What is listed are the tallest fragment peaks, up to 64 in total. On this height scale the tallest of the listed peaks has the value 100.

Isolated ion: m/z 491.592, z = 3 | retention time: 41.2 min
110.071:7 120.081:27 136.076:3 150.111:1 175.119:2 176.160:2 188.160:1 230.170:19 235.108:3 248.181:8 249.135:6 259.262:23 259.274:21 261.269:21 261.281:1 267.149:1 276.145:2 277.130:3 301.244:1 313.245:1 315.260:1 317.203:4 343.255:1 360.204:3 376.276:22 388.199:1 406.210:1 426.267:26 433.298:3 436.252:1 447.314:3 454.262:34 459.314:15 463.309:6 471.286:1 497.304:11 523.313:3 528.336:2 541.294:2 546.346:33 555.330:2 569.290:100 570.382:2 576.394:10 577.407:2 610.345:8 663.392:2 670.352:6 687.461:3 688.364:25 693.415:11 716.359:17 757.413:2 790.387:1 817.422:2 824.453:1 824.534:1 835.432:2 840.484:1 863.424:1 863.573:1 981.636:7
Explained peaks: 376.276 = y1; 523.313 = y2; 610.345 = y3; 757.413 = y4; 317.203 = b1; 454.262 = b2; 569.290 = b3; 716.359 = b4; 863.424 = b5; 459.314 = y2-64; 546.346 = y3-64; 693.415 = y4-64; 840.484 = y5-64; 436.252 = b2-18; 276.145 = b3-18^2; 426.267 = a2; 541.294 = a3; 688.364 = a4; 835.432 = a5; 235.108 = int FS; 110.071 = imm. H; 120.081 = imm. F; 230.170 = intact tag
Candidate sequences:
* [TMT6plex]-SHDFFSM[Oxidation]K[TMT6plex] [very high]
PTMs: a TMT 6/10/11-plex tag on the N-terminus, oxidation on M7 and a TMT 6/10/11-plex tag on K8 | Elemental formula: C61[13C]8H103N13[15N]2O18S | Theoretical neutral mass: 1471.7535 Da | Bonds covered: 7 of 7 | Taxon: Bacillus subtilis | Residues whose order the peaks leave open: none

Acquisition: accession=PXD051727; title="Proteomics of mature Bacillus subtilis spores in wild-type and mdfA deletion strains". Material from Bacillus subtilis PY79 was analysed. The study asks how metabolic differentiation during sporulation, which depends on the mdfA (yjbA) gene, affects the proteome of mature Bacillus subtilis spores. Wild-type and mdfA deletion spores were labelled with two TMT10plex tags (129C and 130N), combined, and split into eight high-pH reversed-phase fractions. Recorded for this sample: strain: PY79; material: mature spores; extract: high pH reversed-phase peptide fraction; fraction: 5. Digestion enzyme: trypsin. What were the spectra measured on? Orbitrap Fusion.